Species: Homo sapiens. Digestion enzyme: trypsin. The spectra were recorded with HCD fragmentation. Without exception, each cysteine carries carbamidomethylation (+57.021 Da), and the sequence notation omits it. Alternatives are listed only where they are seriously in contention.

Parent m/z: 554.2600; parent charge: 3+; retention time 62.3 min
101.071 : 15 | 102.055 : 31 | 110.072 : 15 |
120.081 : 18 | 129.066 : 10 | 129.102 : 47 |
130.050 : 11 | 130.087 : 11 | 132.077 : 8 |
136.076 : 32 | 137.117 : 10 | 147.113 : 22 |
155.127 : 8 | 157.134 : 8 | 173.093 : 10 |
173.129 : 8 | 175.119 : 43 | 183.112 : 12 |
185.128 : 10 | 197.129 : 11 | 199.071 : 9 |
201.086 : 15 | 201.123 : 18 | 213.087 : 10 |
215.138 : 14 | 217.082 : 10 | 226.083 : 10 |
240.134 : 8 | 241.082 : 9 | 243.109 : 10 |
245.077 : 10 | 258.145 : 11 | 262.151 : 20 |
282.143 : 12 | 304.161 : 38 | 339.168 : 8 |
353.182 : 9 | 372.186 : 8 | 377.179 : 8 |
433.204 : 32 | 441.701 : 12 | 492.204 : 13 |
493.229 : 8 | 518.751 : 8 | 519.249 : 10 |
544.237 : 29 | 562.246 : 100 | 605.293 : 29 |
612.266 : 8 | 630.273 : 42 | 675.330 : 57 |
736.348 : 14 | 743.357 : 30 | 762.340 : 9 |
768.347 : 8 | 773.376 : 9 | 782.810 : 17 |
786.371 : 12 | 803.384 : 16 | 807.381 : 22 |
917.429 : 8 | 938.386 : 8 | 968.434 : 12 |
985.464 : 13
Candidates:
1. KQDEEINQIEEER at M+1 (confidence 0.90)
Elemental formula: C67H110N20O29; Bond coverage: 9 of 12; Protein match: SH2 domain-containing protein 4A (SH2D4A, Q9H788); Position in protein: 206-218; Order not shown by the fragments: K1-D3
Explained peaks: 175.119 [y1]; 304.161 [y2]; 433.204 [y3]; 562.246 [y4]; 675.330 [y5]; 803.384 [y6]; 917.429 [y7]; 372.186 [b3]; 630.273 [b5]; 743.357 [b6]; 985.464 [b8]; 493.229 [b8 2+]; 544.237 [y4-H2O]; 240.134 [b2-NH3]; 120.081 [b2-H2O 2+]; 612.266 [b5-H2O]; 968.434 [b8-NH3]; 605.293 [b10-H2O 2+]; 217.082 [int(DE-CO)]; 243.109 [int(NQ)]; 245.077 [int(DE)]; 101.071 [immonium Q]; 102.055 [immonium E]